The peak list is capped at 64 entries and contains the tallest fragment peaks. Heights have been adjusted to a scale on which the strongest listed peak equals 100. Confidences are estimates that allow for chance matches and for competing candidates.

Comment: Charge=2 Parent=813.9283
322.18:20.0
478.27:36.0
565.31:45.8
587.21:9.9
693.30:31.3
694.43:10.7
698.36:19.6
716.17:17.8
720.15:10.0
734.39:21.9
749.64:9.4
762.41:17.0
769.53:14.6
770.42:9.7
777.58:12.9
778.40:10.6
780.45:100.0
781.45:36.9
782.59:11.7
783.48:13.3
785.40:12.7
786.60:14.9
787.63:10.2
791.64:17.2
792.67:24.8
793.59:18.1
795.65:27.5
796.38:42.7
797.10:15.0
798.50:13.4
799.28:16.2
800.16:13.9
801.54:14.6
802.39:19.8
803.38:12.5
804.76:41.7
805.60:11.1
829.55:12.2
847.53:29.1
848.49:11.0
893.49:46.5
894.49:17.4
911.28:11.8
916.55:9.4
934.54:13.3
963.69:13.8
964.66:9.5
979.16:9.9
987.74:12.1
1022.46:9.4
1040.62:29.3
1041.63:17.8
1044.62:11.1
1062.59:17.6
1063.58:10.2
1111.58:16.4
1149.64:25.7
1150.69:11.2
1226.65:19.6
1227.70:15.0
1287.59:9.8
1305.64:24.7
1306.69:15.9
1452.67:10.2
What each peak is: 322.18 [y2] | 478.27 [y4] | 565.31 [y5] | 587.21 [b6] | 693.30 [y6] | 694.43 [y6 isotope] | 720.15 [y13^2+] | 734.39 [b7] | 762.41 [y7-H2O] | 780.45 [y7] | 781.45 [y7 isotope] | 804.76 [prec-H2O^2+] | 829.55 [b8-H2O] | 847.53 [b8] | 848.49 [b8 isotope] | 893.49 [y8] | 894.49 [y8 isotope] | 916.55 [b9-H2O] | 934.54 [b9] | 1040.62 [y9] | 1041.63 [y9 isotope] | 1044.62 [b10-H2O] | 1062.59 [b10] | 1063.58 [b10 isotope] | 1111.58 [y10] | 1149.64 [b11] | 1150.69 [b11 isotope] | 1226.65 [y11] | 1227.70 [y11 isotope] | 1287.59 [b13-H2O] | 1305.64 [b13] | 1306.69 [b13 isotope] | 1452.67 [b14]
Peptide call: STLVDAFLSQSGVFR, 0.99
Formula: C73H115N19O23; Calculated mass: 1625.8413 Da; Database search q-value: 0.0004; Species: Clostridioides difficile; Precursor neutral mass: 1625.842 Da; Stretches of unproven order: S1-T2, L3-V4, G12-V13

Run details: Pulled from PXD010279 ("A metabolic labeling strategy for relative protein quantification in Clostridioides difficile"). This one is from Clostridioides difficile 630. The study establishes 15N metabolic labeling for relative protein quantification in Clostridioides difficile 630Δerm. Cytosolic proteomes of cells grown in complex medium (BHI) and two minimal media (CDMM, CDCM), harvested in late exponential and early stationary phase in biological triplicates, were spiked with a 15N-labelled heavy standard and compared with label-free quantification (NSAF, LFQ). Enzyme: trypsin. Mass spectrometer LTQ Orbitrap Velos, fragmentation CID. Expect fragment mass errors of up to 0.5 m/z.